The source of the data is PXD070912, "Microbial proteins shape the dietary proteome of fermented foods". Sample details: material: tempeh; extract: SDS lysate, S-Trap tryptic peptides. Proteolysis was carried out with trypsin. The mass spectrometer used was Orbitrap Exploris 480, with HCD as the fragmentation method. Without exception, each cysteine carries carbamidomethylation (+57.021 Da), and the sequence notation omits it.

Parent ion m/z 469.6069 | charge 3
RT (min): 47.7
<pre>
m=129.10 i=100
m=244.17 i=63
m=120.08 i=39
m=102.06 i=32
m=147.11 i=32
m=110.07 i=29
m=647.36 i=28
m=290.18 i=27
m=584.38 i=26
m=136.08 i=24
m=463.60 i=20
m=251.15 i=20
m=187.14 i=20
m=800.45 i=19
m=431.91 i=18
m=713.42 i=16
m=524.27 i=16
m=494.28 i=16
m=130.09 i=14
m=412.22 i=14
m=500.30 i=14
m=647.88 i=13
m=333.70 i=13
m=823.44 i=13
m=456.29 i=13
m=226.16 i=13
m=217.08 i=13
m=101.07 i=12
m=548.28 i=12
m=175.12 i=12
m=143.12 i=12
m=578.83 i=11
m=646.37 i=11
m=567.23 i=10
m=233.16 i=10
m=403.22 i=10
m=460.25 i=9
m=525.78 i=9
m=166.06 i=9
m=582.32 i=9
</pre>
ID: LHKDISELNLPK
Estimated probability: 0.99
Modifications: none; Theoretical neutral mass: 1405.7929 Da; Mass error: +4.2 ppm; Matched intensity: 67%; Bond coverage: 9 of 11; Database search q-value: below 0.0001; Neutral mass: 1405.799 Da; Residues whose order the peaks leave open: K3-D4, L8-N9
Labelled peaks:
<pre>
m=129.10 i=100 [y1-18]
m=244.17 i=63 [y2]
m=120.08 i=39 [n/a]
m=102.06 i=32 [immonium E]
m=147.11 i=32 [y1]
m=110.07 i=29 [immonium H]
m=647.36 i=28 [y11^2+]
m=290.18 i=27 [n/a]
m=584.38 i=26 [y5]
m=136.08 i=24 [n/a]
m=463.60 i=20 [precursor-18^3+]
m=251.15 i=20 [b2]
m=187.14 i=20 [n/a]
m=800.45 i=19 [y7]
m=431.91 i=18 [y11^3+]
m=713.42 i=16 [y6]
m=524.27 i=16 [n/a]
m=494.28 i=16 [b4]
m=130.09 i=14 [y1-17]
m=412.22 i=14 [b7^2+]
m=500.30 i=14 [n/a]
m=647.88 i=13 [n/a]
m=333.70 i=13 [n/a]
m=823.44 i=13 [b7]
m=456.29 i=13 [n/a]
m=226.16 i=13 [y2-18]
m=217.08 i=13 [internal SE]
m=101.07 i=12 [n/a]
m=548.28 i=12 [n/a]
m=175.12 i=12 [n/a]
m=143.12 i=12 [n/a]
m=578.83 i=11 [y10^2+]
m=646.37 i=11 [n/a]
m=567.23 i=10 [n/a]
m=233.16 i=10 [n/a]
m=403.22 i=10 [b7-18^2+]
m=460.25 i=9 [b8-17^2+]
m=525.78 i=9 [b9^2+]
m=166.06 i=9 [n/a]
m=582.32 i=9 [b10^2+]
</pre>